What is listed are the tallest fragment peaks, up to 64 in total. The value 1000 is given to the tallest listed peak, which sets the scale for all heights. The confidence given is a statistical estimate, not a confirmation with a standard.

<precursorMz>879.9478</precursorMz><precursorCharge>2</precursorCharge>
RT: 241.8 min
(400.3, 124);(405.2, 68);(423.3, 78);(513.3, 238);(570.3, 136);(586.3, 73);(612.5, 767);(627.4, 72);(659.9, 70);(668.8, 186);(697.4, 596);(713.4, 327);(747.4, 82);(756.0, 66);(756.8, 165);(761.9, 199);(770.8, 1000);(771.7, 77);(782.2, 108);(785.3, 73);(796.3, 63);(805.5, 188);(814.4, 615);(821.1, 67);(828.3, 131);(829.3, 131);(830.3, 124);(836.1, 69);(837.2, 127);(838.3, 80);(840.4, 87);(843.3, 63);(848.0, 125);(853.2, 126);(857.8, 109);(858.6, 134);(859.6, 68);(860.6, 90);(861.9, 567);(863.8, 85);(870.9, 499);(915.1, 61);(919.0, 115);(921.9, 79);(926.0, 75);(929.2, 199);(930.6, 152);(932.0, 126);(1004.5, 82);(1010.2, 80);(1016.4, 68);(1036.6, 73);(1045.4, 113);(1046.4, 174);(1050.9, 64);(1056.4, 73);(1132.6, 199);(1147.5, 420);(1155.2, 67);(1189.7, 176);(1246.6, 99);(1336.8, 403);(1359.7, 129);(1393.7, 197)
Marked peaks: 400.3 [b2], 405.2 [y4-H2O], 423.3 [y4], 513.3 [b3], 570.3 [y5], 612.5 [b4], 627.4 [y6], 713.4 [b5], 829.3 [y8], 870.9 [parent-H2O²⁺], 930.6 [b7], 1045.4 [b8], 1046.4 [y10], 1132.6 [b9], 1147.5 [y11], 1189.7 [b10], 1246.6 [y12], 1336.8 [b11], 1359.7 [y13], 1393.7 [b12]
Candidate: [TMT6plex]-AVLVTGC[Carbamidomethyl]DSGFGFSL
Certainty: 99%
Mods: a TMT 6/10/11-plex tag on the N-terminus and carbamidomethylation on C7; Formula: C76[13C]4H124N17[15N]O24S; Bond coverage: 10 of 14; Protein: D-beta-hydroxybutyrate dehydrogenase, mitochondrial (Bdh1, P29147); Location: 57-71; Cleavage: one end was not made by the enzyme

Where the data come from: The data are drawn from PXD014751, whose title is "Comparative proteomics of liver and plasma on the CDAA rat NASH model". The material is from Rattus norvegicus. Experimental condition: strain: Han Wistar (RjHan:WI); time: 12 weeks on diet; diet: CDAA and CSAA animals mixed in one TMT plex. Digestion: trypsin. Instrument: Orbitrap Fusion Lumos, CID. Fragment m/z values are accurate only to about 0.5.